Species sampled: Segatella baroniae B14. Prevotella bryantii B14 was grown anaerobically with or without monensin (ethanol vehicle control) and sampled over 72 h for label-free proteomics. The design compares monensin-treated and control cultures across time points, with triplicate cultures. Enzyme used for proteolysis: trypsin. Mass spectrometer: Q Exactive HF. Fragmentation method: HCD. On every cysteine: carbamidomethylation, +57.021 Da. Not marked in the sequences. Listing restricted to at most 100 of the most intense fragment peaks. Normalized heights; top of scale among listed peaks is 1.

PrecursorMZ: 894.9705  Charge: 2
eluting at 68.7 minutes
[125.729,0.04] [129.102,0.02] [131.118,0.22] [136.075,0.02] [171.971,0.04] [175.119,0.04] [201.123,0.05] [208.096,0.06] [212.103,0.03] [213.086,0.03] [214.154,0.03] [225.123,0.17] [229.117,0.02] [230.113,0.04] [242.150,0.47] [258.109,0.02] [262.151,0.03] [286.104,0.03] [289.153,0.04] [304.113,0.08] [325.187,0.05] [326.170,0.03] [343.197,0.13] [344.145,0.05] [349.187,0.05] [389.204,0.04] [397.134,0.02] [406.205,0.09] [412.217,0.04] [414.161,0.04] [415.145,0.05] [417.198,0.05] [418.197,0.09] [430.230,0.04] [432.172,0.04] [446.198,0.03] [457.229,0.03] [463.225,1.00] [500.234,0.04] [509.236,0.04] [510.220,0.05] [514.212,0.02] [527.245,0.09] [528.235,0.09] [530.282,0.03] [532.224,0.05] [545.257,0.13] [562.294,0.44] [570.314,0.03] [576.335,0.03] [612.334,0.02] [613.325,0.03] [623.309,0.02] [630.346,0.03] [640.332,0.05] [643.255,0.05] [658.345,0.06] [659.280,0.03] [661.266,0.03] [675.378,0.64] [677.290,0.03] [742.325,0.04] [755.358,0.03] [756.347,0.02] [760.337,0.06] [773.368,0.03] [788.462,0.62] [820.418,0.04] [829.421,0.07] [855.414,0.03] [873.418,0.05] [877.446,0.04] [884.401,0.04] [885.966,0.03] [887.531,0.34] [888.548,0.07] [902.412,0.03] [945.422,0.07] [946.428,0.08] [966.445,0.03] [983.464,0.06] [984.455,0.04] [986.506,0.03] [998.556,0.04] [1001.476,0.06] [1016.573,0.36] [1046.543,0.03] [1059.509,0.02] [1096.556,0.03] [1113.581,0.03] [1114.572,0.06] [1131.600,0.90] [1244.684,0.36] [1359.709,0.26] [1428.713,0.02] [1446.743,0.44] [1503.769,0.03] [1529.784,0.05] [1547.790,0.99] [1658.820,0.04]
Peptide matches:
1. LQTSDIDEVILVGGSSR, 99%
Formula: C75H129N21O29
Calculated monoisotopic mass: 1787.9265 Da
Error: -0.0 ppm
Explained intensity: 82%
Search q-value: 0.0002
Protein match: Chaperone protein DnaK (dnaK, D8DYF6)
Organism: Segatella baroniae
Observed mass: 1787.926 Da
Identified fragments:
175.119 → y1
201.123 → int(DI-CO)
212.103 → int(QT-H2O)
214.154 → a2
225.123 → b2-NH3
229.117 → int(DI)
230.113 → int(QT)
242.150 → b2
262.151 → y2
286.104 → int(TSD-H2O)
304.113 → int(TSD)
325.187 → b3-H2O
326.170 → b3-NH3
343.197 → b3
344.145 → int(DID)
406.205 → y4
412.217 → b4-H2O
417.198 → int(TSDI)
430.230 → b4
432.172 → int(QTSD)
446.198 → y5-NH3
457.229 → int(IDEV)
463.225 → y5
527.245 → b5-H2O
528.235 → b5-NH3
545.257 → b5
562.294 → y6
630.346 → a6
640.332 → b6-H2O
658.345 → b6
675.378 → y7
755.358 → b7-H2O
756.347 → b7-NH3
773.368 → b7
788.462 → y8
829.421 → y16-H2O^2+
884.401 → b8-H2O
885.966 → parent-H2O^2+
887.531 → y9
902.412 → b8
983.464 → b9-H2O
984.455 → b9-NH3
998.556 → y10-H2O
1001.476 → b9
1016.573 → y10
1096.556 → b10-H2O
1113.581 → y11-H2O
1114.572 → b10
1131.600 → y11
1244.684 → y12
1359.709 → y13
1446.743 → y14
1529.784 → y15-H2O
1547.790 → y15
1658.820 → y16-NH3